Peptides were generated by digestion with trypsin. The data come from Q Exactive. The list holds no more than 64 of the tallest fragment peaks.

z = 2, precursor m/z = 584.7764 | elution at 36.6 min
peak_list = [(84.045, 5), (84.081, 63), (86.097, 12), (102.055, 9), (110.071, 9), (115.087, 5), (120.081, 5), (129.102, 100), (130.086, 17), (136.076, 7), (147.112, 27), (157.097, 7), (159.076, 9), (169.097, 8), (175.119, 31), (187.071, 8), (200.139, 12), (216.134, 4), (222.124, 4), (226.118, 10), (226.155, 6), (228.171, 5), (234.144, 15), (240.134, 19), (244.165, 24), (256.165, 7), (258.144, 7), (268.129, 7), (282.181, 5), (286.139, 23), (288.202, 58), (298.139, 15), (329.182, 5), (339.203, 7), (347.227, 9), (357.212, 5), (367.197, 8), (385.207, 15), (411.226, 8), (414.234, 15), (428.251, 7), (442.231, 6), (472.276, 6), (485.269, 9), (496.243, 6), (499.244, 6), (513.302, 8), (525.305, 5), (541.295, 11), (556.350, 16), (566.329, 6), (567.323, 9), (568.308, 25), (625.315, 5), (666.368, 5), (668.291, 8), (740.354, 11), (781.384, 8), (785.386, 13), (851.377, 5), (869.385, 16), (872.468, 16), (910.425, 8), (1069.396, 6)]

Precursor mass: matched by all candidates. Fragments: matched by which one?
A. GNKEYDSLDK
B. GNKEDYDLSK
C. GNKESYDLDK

Option B, GNKEDYDLSK. b and y ions matched: 4 for A, 6 for B and 4 for C.

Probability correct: 0.99
Assignments: 84.045 (immonium E-H2O), 84.081 (immonium K-NH3), 86.097 (immonium L/I), 102.055 (immonium E), 129.102 (y1-H2O), 130.086 (y1-NH3), 136.076 (immonium Y), 147.112 (y1), 216.134 (y2-H2O), 234.144 (y2), 347.227 (y3), 499.244 (y8^2+), 625.315 (y5), 851.377 (y7-H2O), 869.385 (y7)